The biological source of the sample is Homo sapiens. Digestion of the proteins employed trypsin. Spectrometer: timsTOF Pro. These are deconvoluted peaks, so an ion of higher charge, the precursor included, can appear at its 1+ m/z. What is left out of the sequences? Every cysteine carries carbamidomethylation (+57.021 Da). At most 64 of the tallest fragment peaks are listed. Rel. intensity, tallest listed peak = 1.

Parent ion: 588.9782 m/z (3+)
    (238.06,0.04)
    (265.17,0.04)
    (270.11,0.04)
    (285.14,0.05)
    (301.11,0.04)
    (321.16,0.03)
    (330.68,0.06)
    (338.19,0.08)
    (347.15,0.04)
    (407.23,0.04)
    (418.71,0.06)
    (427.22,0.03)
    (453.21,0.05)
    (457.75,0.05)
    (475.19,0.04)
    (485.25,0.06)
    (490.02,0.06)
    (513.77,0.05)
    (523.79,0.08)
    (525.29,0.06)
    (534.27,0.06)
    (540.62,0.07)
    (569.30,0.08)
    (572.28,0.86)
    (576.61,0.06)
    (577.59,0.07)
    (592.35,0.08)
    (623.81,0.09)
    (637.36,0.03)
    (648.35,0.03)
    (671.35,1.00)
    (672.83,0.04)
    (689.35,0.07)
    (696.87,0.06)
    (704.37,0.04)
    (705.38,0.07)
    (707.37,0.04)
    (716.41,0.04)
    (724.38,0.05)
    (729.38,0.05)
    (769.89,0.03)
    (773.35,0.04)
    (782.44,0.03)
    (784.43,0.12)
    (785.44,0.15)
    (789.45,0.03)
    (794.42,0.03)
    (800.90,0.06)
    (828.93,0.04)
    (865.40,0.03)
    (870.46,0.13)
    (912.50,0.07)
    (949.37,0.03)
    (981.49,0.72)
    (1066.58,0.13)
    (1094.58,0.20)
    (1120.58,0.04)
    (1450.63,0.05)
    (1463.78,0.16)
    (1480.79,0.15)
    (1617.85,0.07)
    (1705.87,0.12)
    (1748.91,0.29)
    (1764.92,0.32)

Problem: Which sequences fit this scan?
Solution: FHRPVSEQIVSFYR, 0.99

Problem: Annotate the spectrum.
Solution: 338.19 = y2 +YR; 485.25 = y3 +F; 572.28 = y4 +S; 671.35 = y5 +V; 784.43 = y6 +I; 912.50 = y7 +Q; 1480.79 = y12; 1617.85 = y13 +H; 285.14 = b2 +FH; 637.36 = b5 +RPV; 724.38 = b6 +S; 427.22 = b7++ +E; 981.49 = b8 +Q; 1094.58 = b9 +I; 321.16 = y2-NH3; 1463.78 = y12-NH3; 800.90 = y13-NH3++; 707.37 = b6-NH3; 418.71 = b7-NH3++; 705.38 = b12-H2O++; 1066.58 = a9; 1764.92 = precursor